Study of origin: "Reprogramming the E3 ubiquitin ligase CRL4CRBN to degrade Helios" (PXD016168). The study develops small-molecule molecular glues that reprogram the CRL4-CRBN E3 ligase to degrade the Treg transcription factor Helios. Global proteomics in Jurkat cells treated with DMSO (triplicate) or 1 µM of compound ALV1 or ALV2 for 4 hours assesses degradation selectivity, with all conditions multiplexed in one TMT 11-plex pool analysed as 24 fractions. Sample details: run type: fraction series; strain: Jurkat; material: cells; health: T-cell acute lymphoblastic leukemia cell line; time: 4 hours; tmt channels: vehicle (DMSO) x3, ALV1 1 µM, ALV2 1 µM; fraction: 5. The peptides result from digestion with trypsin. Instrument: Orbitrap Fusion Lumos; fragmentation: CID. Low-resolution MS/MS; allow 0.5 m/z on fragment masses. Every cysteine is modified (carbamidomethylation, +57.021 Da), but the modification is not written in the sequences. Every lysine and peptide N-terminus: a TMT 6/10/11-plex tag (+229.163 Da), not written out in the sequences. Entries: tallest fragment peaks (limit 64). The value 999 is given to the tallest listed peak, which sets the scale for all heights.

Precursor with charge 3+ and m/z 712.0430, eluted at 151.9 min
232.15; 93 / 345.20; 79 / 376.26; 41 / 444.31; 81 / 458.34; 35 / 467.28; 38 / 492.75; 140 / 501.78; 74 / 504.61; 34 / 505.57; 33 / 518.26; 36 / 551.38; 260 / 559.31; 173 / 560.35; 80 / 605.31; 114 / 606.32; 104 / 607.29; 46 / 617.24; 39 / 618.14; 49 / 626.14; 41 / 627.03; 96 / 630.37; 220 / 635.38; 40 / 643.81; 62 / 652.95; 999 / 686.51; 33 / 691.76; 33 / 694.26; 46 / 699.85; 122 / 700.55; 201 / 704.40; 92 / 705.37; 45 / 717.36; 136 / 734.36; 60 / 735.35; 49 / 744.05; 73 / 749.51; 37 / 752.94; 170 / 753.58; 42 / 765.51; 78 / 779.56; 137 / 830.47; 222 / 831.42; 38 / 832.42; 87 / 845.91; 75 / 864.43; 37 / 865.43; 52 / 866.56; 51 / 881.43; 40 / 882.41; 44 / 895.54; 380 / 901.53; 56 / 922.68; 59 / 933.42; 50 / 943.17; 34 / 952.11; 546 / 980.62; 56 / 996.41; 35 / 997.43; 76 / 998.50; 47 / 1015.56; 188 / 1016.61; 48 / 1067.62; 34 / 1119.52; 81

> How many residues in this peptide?
The peptide has 19 residues.

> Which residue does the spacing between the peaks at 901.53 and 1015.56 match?
The difference is 114.03, which corresponds to asparagine (N), residue mass 114.04.

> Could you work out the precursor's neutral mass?
It is 2133.107 Da, since (m/z − 1.00728) × 3 gives that value.

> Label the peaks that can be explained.
652.95: b11++
952.11: b17++
895.54: b16++
551.38: b9-H2O++
830.47: y8+
630.37: y6+
700.55: b12-H2O++
1015.56: y10+
559.31: y5+
752.94: b13++
779.56: b14-H2O++
717.36: y7+
232.15: y2+
704.40: b5+
832.42: b6+
444.31: y4+
1119.52: b9+
345.20: y3+
845.91: b15++
980.62: b18++
901.53: y9+
933.42: b7+
1016.61: y10+ 13C
705.37: b5+ 13C
831.42: y8+ 13C

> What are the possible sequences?
CGGSIQTSVNALSADVLGR
Confidence: confident